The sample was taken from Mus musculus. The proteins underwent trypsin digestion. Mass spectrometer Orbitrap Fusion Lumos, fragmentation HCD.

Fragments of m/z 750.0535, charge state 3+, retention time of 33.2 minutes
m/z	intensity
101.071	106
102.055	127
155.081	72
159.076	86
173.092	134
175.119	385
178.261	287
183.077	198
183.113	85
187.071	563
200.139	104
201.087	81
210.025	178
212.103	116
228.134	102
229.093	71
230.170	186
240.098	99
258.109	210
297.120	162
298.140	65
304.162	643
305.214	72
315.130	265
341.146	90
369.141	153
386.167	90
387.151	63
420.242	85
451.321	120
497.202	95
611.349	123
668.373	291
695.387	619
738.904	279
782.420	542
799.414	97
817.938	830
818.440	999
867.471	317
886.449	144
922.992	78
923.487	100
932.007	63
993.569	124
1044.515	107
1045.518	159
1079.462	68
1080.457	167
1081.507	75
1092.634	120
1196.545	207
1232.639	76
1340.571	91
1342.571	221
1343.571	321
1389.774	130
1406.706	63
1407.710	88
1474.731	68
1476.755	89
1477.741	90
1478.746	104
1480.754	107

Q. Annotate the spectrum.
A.
175.119,y1 +R
993.569,y6
1092.634,y7 +V
1389.774,y10 +PAE
695.387,y10²⁺
738.904,y11²⁺ +S
782.420,y12²⁺ +S
817.938,y13²⁺ +A
867.471,y14²⁺ +V
201.087,b2 +EA
258.109,b3 +G
387.151,b4 +E
922.992,y15-NH3²⁺
183.077,b2-H2O
240.098,b3-H2O
369.141,b4-H2O
497.202,b5-H2O
102.055,a1
173.092,a2
297.120,int(GEQ-H2O)
298.140,int(PAE)
315.130,int(GEQ)
386.167,int(AGEQ)
101.071,immonium Q
305.214,intact tag
818.440,y13²⁺ iso1
923.487,y15-NH3²⁺ iso1

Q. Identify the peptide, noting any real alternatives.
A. EAGEQVASSPAEVAEK[+304.2071]ADR [firm, 99%]

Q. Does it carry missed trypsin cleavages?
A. Count: 1. Location: after K16.

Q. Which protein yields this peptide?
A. 3-hydroxyisobutyrate dehydrogenase, mitochondrial (Hibadh, Q99L13), residues 79 to 97.

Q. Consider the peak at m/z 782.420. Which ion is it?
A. Ion: y12²⁺. m/z: 782.420. Corresponds to the last 12 residues (SSPAEVAEKADR), charge 2+.

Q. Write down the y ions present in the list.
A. y1, y6, y7, y10, y11, y12, y13 and y14.